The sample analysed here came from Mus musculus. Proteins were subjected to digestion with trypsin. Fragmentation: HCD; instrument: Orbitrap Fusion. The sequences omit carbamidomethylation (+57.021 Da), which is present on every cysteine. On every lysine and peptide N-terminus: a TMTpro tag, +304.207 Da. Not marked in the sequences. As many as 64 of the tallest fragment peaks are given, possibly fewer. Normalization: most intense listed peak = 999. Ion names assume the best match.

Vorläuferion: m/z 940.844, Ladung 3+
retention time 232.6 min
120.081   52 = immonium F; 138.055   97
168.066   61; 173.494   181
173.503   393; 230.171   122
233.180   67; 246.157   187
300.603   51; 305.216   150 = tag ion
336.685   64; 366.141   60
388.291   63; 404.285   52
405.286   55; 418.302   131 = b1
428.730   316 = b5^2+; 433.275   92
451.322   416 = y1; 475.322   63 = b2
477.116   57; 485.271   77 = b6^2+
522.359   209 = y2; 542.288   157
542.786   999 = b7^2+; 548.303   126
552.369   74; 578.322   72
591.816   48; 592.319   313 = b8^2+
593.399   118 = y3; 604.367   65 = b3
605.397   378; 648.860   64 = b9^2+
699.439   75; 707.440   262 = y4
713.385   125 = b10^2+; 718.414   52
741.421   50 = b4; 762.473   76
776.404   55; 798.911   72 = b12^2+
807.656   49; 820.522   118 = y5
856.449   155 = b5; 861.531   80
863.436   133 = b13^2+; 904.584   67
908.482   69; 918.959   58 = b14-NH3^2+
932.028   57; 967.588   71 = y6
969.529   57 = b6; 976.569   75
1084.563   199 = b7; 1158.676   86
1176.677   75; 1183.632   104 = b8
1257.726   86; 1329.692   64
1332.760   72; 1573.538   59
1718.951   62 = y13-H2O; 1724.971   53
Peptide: LGEHN[+0.9840]IDVLEGNEQFINAAK (very strong, 99%)
Chemical formula: C112[13C]14H200N28[15N]4O40; Calculated mass: 2819.4951 Da; Share of listed intensity explained: 55%; Backbone bonds with an ion: 18 of 19; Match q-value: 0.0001; Residues the ladder does not order: G11-N12